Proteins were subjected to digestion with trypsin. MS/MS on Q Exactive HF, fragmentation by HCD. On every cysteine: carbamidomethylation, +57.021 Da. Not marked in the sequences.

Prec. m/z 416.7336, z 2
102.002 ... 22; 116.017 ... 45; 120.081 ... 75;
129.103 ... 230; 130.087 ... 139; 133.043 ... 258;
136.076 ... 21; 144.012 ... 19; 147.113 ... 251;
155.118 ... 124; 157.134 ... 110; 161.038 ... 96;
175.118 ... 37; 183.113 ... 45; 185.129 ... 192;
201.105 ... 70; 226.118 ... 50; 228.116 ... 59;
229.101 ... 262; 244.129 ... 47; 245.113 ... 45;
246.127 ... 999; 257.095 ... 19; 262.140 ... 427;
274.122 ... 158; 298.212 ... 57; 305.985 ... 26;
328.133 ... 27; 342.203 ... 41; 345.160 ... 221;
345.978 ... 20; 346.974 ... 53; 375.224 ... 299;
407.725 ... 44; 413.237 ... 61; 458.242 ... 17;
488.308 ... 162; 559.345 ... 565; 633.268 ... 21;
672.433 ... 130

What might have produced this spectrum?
{"CLALLDK": "99%"}

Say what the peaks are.
147.113: y1, 262.140: y2, 375.224: y3, 488.308: y4, 559.345: y5, 672.433: y6, 274.122: b2, 345.160: b3, 458.242: b4, 129.103: y1-H2O, 130.087: y1-NH3, 244.129: y2-H2O, 245.113: y2-NH3, 133.043: a1, 246.127: a2, 407.725: precursor-H2O++, 157.134: int LA-CO, 185.129: int LA, 298.212: int LAL, 342.203: int LLD, 413.237: int ALLD

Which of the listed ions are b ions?
b2, b3 and b4.

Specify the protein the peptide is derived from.
3-hydroxybutyryl-CoA dehydrogenase (hbd, P45364), residues 39 to 45.